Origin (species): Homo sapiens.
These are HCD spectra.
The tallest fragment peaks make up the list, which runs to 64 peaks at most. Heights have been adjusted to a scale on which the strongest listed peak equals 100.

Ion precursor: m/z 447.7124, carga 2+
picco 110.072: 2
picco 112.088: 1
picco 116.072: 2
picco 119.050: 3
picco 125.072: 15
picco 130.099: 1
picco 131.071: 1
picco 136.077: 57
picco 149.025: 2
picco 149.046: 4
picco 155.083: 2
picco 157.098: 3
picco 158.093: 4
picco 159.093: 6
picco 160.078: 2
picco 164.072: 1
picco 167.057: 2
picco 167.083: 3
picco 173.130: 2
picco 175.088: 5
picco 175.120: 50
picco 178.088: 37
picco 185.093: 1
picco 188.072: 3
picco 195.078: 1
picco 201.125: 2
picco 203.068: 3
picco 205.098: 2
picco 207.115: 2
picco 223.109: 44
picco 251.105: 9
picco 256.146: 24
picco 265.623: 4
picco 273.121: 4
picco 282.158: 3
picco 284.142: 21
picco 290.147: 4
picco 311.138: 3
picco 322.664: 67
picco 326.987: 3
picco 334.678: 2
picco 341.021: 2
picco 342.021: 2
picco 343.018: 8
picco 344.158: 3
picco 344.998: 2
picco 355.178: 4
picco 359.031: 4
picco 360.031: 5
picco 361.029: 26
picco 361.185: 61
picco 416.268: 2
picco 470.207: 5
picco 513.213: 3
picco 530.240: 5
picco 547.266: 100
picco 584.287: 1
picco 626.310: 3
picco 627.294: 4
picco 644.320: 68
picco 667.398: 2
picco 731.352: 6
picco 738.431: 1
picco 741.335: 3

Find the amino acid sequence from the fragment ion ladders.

Precursor: m/z 447.7124; charge: 2+; neutral mass: 893.410 Da.

Take water plus a proton (19.018) as the start and read the y series from the C-terminus:
y1 175.120: +156.102 = R
y2 290.147: +115.027 = D
y3 361.185: +71.038 = A
y4 547.266: +186.081 = W
y5 644.320: +97.054 = P
y6 731.352: +87.032 = S
Going from the last y ion to the whole peptide (MH+): 163.07 = Y

The matched sequence, YSPWADR, has a theoretical mass of 893.403 Da.

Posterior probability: 0.99
Marked peaks: imm R-NH3 112.088, imm Y 136.077, internal SP-CO 157.098, y1-NH3+ 158.093, imm W 159.093, internal SP-H2O 167.083, y1+ 175.120, internal SP 185.093, a2+ 223.109, b2+ 251.105, internal PW-CO 256.146, y4-NH3++ 265.623, y2-NH3+ 273.121, internal PW 284.142, y2+ 290.147, y5++ 322.664, y3-NH3+ 344.158, internal PWA 355.178, y3+ 361.185, internal PWAD 470.207, y4-NH3+ 530.240, y4+ 547.266, y5-H2O+ 626.310, y5-NH3+ 627.294, y5+ 644.320, y6+ 731.352